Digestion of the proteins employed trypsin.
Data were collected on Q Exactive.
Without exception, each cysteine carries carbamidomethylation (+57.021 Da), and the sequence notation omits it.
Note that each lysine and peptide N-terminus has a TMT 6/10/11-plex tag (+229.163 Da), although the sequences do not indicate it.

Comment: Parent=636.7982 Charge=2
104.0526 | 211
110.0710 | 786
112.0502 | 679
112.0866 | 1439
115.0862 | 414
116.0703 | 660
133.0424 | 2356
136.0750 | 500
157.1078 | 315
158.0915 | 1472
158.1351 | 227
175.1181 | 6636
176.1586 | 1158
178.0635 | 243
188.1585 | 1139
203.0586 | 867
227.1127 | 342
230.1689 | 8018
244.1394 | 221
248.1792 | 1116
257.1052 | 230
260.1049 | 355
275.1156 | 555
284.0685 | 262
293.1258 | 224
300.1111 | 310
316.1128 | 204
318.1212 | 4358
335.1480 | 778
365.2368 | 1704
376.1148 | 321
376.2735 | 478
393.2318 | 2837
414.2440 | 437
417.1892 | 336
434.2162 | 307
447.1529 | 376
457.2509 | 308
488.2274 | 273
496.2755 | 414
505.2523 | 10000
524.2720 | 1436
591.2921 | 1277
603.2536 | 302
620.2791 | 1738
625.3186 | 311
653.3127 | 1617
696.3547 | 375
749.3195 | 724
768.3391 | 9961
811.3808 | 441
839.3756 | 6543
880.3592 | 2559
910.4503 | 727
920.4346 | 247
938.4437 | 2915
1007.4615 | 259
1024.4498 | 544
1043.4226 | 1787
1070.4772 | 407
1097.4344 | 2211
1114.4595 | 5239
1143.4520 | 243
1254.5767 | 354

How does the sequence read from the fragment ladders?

For precursor m/z 636.7982 and charge 2+: neutral mass 1271.582 Da.

In the y series, reading runs from the C-terminus and begins at water plus a proton (19.018):
y1 175.1181: +156.1003 = R
y2 335.1480: +160.0299 = C(+57.02)
y3 434.2162: +99.0682 = V
y4 505.2523: +71.0361 = A
y5 620.2791: +115.0268 = D
y6 749.3195: +129.0404 = E
y7 880.3592: +131.0397 = M
Difference between MH+ and the last y ion: 392.23 = Y with the terminal +229.16

With a proton (1.007) as the starting point, the b ladder from the N-terminus reads:
b1 393.2318: +392.2245 = Y with the terminal +229.16
b2 524.2720: +131.0402 = M
b3 653.3127: +129.0407 = E
b4 768.3391: +115.0264 = D
b5 839.3756: +71.0365 = A
b6 938.4437: +99.0681 = V
How far from the last b ion to MH+ minus water? 316.13 = a gap (could be C(+57.02) + R, in either order)

The match is YMEDAVCR (calculated mass 1271.584 Da).

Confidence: confident, 99%
Matched peaks: 175.1181 y1; 335.1480 y2; 434.2162 y3; 505.2523 y4; 620.2791 y5; 749.3195 y6; 880.3592 y7; 393.2318 b1; 524.2720 b2; 653.3127 b3; 768.3391 b4; 839.3756 b5; 938.4437 b6; 157.1078 y1-H2O; 158.0915 y1-NH3; 318.1212 y2-NH3; 417.1892 y3-NH3; 488.2274 y4-NH3; 603.2536 y5-NH3; 920.4346 b6-H2O; 365.2368 a1; 496.2755 a2; 625.3186 a3; 811.3808 a5; 910.4503 a6; 260.1049 int VC; 316.1128 int EDA; 376.1148 int MED; 447.1529 int MEDA; 104.0526 immonium M; 112.0866 immonium R-NH3; 133.0424 immonium C(cam); 136.0750 immonium Y; 230.1689 tag ion